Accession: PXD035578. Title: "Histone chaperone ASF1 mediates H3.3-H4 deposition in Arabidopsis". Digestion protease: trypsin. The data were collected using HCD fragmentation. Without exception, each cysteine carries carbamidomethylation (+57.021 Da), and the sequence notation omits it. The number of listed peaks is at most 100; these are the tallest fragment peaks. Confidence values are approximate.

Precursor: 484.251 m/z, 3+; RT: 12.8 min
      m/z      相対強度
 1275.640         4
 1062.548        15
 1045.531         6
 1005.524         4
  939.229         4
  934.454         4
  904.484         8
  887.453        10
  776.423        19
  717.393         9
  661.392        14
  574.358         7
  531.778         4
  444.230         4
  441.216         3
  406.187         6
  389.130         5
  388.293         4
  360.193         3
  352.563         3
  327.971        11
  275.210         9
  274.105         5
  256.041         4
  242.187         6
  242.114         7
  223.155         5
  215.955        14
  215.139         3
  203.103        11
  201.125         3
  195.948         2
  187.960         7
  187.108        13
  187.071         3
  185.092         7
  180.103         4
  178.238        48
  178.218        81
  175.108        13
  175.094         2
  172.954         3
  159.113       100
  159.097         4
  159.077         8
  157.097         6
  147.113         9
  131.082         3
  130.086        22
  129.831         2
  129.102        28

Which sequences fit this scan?
SVTTGTQDSGELKK
Reliability: very high
Other possibilities: none

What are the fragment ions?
{"147.113": "y1+", "275.210": "y2+", "388.293": "y3+", "574.358": "y5+", "661.392": "y6+", "776.423": "y7+", "904.484": "y8+", "1005.524": "y9+", "1062.548": "y10+", "531.778": "y10++", "187.108": "b2+", "129.102": "y1-H2O+", "130.086": "y1-NH3+", "887.453": "y8-NH3+", "444.230": "y8-NH3++", "1045.531": "y10-NH3+", "159.113": "a2+", "131.082": "TG-CO internal", "159.077": "TG internal", "175.108": "TT-CO internal", "185.092": "TT-H2O internal", "187.071": "GE internal", "201.125": "VT internal", "203.103": "TT internal", "242.187": "LK internal", "274.105": "SGE internal", "389.130": "DSGE internal"}

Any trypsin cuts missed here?
The number of missed sites is 1: after K13.